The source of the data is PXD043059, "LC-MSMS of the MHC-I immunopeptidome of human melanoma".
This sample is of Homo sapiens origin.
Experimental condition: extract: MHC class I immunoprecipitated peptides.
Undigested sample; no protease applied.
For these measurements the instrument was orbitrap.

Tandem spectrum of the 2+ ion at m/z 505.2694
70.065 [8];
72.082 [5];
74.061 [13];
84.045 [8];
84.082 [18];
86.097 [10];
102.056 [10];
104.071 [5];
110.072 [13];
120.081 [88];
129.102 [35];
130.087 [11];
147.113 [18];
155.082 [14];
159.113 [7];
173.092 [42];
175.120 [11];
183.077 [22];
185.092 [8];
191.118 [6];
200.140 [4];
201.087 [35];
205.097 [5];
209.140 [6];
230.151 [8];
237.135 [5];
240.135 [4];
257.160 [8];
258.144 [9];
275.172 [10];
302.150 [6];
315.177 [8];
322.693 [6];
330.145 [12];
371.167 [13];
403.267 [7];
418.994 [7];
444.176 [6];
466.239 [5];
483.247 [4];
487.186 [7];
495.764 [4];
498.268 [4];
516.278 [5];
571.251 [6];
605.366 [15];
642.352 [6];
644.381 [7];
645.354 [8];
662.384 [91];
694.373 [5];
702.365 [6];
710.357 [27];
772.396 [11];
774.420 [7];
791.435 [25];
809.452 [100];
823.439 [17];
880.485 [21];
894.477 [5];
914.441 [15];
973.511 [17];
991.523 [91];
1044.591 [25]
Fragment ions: 147.113 = y1+, 275.172 = y2+, 403.267 = y3+, 605.366 = y5+, 662.384 = y6+, 809.452 = y7+, 880.485 = y8+, 201.087 = b2+, 129.102 = y1-H2O+, 130.087 = y1-NH3+, 257.160 = y2-H2O+, 258.144 = y2-NH3+, 645.354 = y6-NH3+, 322.693 = y6-H2O++, 791.435 = y7-H2O+, 183.077 = b2-H2O+, 330.145 = b3-H2O+, 102.056 = a1+, 173.092 = a2+, 205.097 = internal-FG, 230.151 = internal-TK, 74.061 = imm T, 84.045 = imm E-H2O, 84.082 = imm K-NH3, 120.081 = imm F
First choice: EAFGTTKQK
How sure: 0.99
Modified residues: none
Calculated monoisotopic mass: 1008.5240 Da
Matched intensity: 60%
Cleavages seen: 7 of 8
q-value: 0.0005
Protein match: DNA-directed RNA polymerase I subunit RPA49 (POLR1E, Q9GZS1)
Organism: Homo sapiens
Observed mass: 1008.524 Da